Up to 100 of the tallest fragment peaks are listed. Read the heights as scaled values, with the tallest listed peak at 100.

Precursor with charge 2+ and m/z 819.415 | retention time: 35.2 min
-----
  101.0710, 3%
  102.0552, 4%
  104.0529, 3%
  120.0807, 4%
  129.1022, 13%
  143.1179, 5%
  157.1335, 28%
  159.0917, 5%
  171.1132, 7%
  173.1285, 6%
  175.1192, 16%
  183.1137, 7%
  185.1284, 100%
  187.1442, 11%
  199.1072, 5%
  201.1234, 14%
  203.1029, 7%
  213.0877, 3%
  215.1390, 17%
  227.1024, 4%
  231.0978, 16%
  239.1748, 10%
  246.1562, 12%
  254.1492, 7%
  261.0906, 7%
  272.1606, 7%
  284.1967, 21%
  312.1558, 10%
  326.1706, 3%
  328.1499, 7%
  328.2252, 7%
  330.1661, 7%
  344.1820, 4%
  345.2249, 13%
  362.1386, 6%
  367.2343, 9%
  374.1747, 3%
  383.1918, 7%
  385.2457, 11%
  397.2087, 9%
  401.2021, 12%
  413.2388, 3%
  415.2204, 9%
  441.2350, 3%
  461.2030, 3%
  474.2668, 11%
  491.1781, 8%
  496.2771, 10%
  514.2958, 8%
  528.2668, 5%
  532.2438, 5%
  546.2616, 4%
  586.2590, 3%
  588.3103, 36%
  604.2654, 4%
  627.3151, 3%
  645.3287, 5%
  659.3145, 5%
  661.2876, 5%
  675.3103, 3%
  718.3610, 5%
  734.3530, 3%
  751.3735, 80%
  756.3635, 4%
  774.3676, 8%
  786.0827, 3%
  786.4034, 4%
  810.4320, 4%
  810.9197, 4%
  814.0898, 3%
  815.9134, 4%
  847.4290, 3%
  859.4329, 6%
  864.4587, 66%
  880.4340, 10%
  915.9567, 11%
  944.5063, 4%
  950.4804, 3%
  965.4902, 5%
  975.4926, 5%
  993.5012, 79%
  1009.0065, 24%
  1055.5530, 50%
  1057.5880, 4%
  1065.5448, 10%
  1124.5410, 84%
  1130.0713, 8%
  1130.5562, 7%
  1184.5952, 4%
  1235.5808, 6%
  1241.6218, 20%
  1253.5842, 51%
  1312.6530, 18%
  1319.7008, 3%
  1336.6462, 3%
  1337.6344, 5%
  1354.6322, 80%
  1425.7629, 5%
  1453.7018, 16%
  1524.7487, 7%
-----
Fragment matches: y1 (175.12), y2 (246.16), y3 (345.22), y4 (474.27), y5 (588.31), y6 (751.37), y7 (864.46), y8 (993.50), y9 (1124.54), y10 (1253.58), y11 (1354.63), y12 (1453.70), y13 (1524.75), b2 (185.13), b3 (284.20), b4 (385.25), b6 (645.33), b7 (774.37), y6-NH3 (734.35), y7-NH3 (847.43), y8-H2O (975.49), y10-H2O (1235.58), b4-H2O (367.23), b5-H2O (496.28), b6-H2O (627.32), b7-H2O (756.36), a2 (157.13), internal AV-CO (143.12), internal AV (171.11), internal VT-CO (173.13), internal VT-H2O (183.11), internal VT (201.12), internal TE-CO (203.10), internal TE-H2O (213.09), internal TE (231.10), internal AVT-H2O (254.15), internal EM (261.09), internal AVT (272.16), internal VTE-H2O (312.16), internal VTE (330.17), internal TEM (362.14), internal MEL (374.17), internal AVTE (401.20), internal TEME (491.18), Imm-E (102.06), Imm-M (104.05)
Suggested sequence: IAVTEMELYNEVAR (high, 99%)
Mods: none
Theoretical neutral mass: 1636.8131 Da
Source protein: Trigger factor (tig, B2UQZ3)
Residues: 374-387
Organism: Akkermansia muciniphila
Observed mass: 1636.815 Da
Stretches of unproven order: none

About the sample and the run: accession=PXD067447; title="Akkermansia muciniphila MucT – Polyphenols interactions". The sample is from Akkermansia muciniphila ATCC BAA-835. Sample conditions: strain: MucT (ATCC BAA-835); material: cells; medium: basal medium; treatment: vehicle control; time: 12 h. The proteins underwent trypsin digestion. Acquisition details: instrument Orbitrap Exploris 480, fragmentation HCD.